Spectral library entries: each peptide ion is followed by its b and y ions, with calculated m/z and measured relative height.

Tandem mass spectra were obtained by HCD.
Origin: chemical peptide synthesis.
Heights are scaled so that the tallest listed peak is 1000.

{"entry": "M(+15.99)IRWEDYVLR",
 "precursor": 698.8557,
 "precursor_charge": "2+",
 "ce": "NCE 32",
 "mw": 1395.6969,
 "ms2": [[175.119, 705, "y1"], [261.127, 62, "b2"], [288.203, 53, "y2"], [387.271, 61, "y3"], [550.335, 1000, "y4"], [568.796, 51, "y8^2+"], [625.338, 78, "y9^2+"], [665.362, 192, "y5"], [794.404, 132, "y6"], [847.377, 530, "b6"], [980.484, 389, "y7"], [1010.440, 122, "b7"], [1109.508, 169, "b8"], [1222.593, 133, "b9"]]}

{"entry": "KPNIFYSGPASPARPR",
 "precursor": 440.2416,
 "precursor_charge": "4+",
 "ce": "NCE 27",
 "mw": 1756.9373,
 "ms2": [[175.119, 18, "y1"], [226.155, 20, "b2"], [272.172, 24, "y2"], [284.500, 317, "y8^3+"], [298.685, 35, "y5^2+"], [300.679, 19, "b5^2+"], [303.507, 58, "y9^3+"], [332.518, 12, "y10^3+"], [340.198, 24, "b3"], [342.201, 78, "y6^2+"], [377.720, 193, "y7^2+"], [382.211, 4, "b6^2+"], [425.727, 21, "b7^2+"], [426.246, 809, "y8^2+"], [453.282, 234, "b4"], [454.757, 708, "y9^2+"], [498.273, 1000, "y10^2+"], [538.282, 19, "b10^2+"], [579.804, 320, "y11^2+"], [596.363, 47, "y5"], [600.350, 479, "b5"], [653.339, 15, "y12^2+"], [683.395, 21, "y6"], [754.432, 12, "y7"], [763.414, 137, "b6"], [850.446, 17, "b7"], [907.467, 19, "b8"]]}

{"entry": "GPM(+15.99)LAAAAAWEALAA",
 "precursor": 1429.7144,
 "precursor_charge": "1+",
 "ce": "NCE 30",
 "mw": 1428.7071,
 "ms2": [[302.117, 186, "b3"], [415.201, 291, "b4"], [486.238, 603, "b5"], [557.275, 863, "b6"], [628.312, 971, "b7"], [699.349, 1000, "b8"], [770.387, 877, "b9"], [1085.508, 316, "b11"], [1269.630, 228, "b13"]]}

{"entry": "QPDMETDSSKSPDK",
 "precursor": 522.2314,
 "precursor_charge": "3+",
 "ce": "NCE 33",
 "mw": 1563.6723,
 "ms2": [[147.113, 1000, "y1"], [331.179, 159, "y6^2+"], [359.193, 347, "y3"], [374.695, 454, "y7^2+"], [432.209, 161, "y8^2+"], [446.225, 526, "y4"], [482.733, 565, "y9^2+"], [547.254, 356, "y10^2+"], [612.774, 301, "y11^2+"], [661.352, 273, "y6"], [670.288, 429, "y12^2+"], [748.384, 301, "y7"], [863.411, 260, "y8"], [964.458, 208, "y9"]]}

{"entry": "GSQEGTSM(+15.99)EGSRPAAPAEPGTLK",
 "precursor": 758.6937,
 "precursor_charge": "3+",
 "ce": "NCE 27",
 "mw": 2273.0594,
 "ms2": [[145.061, 69, "b2"], [147.113, 95, "y1"], [273.119, 99, "b3"], [402.162, 131, "b4"], [406.729, 72, "y8^2+"], [515.319, 270, "y5"], [676.370, 259, "y14^2+"], [740.891, 113, "y15^2+"], [812.451, 195, "y8"], [814.409, 159, "y16^2+"], [857.925, 487, "y17^2+"], [908.449, 221, "y18^2+"], [936.960, 1000, "y19^2+"], [1001.481, 591, "y20^2+"], [1051.578, 97, "y11"]]}

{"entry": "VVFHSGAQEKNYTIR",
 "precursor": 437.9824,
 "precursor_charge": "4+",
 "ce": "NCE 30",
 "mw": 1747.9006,
 "ms2": [[175.119, 170, "y1"], [199.144, 151, "b2"], [242.139, 14, "b4^2+"], [276.661, 8, "y4^2+"], [288.203, 63, "y2"], [389.251, 141, "y3"], [397.730, 76, "y6^2+"], [462.251, 19, "y7^2+"], [468.572, 921, "y12^3+"], [517.595, 1000, "y13^3+"], [526.280, 37, "y8^2+"], [542.283, 244, "b10^2+"], [550.618, 831, "y14^3+"], [552.314, 216, "y4"], [561.799, 53, "y9^2+"], [590.309, 189, "y10^2+"], [599.304, 61, "b11^2+"], [633.826, 922, "y11^2+"], [666.357, 377, "y5"], [702.355, 409, "y12^2+"], [775.889, 46, "y13^2+"], [794.452, 68, "y6"], [923.495, 39, "y7"], [955.463, 12, "b9"], [1266.644, 12, "y11"]]}

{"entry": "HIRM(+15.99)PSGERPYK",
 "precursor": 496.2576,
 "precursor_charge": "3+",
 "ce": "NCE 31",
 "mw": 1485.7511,
 "ms2": [[147.113, 264, "y1"], [204.129, 103, "b3^2+"], [251.150, 256, "b2"], [277.647, 214, "b4^2+"], [282.169, 25, "y4^2+"], [310.176, 39, "y2"], [326.173, 22, "b5^2+"], [346.690, 25, "y5^2+"], [369.689, 173, "b6^2+"], [375.201, 39, "y6^2+"], [398.200, 27, "b7^2+"], [407.229, 109, "y3"], [462.721, 24, "b8^2+"], [467.243, 124, "y8^2+"], [540.761, 64, "y9^2+"], [540.772, 64, "b9^2+"], [563.330, 71, "y4"], [618.811, 700, "y10^2+"], [670.830, 130, "b11^2+"], [675.353, 1000, "y11^2+"], [692.373, 36, "y5"], [749.394, 261, "y6"], [836.426, 82, "y7"], [933.479, 182, "y8"]]}

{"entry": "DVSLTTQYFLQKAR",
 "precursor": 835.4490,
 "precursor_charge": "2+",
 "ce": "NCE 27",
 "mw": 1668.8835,
 "ms2": [[175.119, 101, "y1"], [215.103, 212, "b2"], [246.156, 187, "y2"], [302.135, 370, "b3"], [374.251, 191, "y3"], [415.219, 116, "b4"], [502.310, 239, "y4"], [516.266, 220, "b5"], [527.296, 34, "y8^2+"], [577.819, 171, "y9^2+"], [615.394, 225, "y5"], [617.314, 35, "b6"], [628.343, 380, "y10^2+"], [684.885, 331, "y11^2+"], [728.401, 1000, "y12^2+"], [745.373, 57, "b7"], [762.462, 438, "y6"], [777.936, 216, "y13^2+"], [908.436, 88, "b8"], [925.525, 649, "y7"], [1053.584, 455, "y8"], [1055.504, 40, "b9"], [1154.632, 747, "y9"], [1168.589, 32, "b10"], [1255.679, 738, "y10"], [1368.763, 86, "y11"], [1455.795, 78, "y12"], [1495.779, 35, "b13"]]}

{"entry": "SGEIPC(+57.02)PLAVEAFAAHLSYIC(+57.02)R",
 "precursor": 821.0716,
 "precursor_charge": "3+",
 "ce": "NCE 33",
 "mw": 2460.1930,
 "ms2": [[145.061, 222, "b2"], [175.119, 59, "y1"], [274.103, 1000, "b3"], [335.150, 37, "y2"], [387.187, 89, "b4"], [448.234, 38, "y3"], [474.740, 18, "y7^2+"], [611.297, 37, "y4"], [654.830, 29, "y11^2+"], [698.329, 144, "y5"], [719.351, 21, "y12^2+"], [768.885, 62, "y13^2+"], [804.404, 100, "y14^2+"], [811.413, 124, "y6"], [860.946, 48, "y15^2+"], [909.472, 604, "y16^2+"], [948.472, 140, "y7"], [989.487, 96, "y17^2+"], [1019.509, 143, "y8"], [1038.014, 318, "y18^2+"], [1090.546, 148, "y9"], [1237.615, 131, "y10"], [1308.652, 114, "y11"], [1437.694, 158, "y12"], [1536.763, 101, "y13"], [1607.800, 70, "y14"], [1817.937, 57, "y16"]]}

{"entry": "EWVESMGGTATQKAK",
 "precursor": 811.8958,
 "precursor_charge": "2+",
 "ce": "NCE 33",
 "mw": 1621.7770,
 "ms2": [[147.113, 406, "y1"], [218.150, 235, "y2"], [316.129, 773, "b2"], [415.198, 261, "b3"], [575.351, 250, "y5"], [747.375, 283, "y14^2+"], [861.479, 796, "y9"], [992.519, 304, "y10"], [1079.551, 1000, "y11"], [1208.594, 674, "y12"], [1307.662, 336, "y13"]]}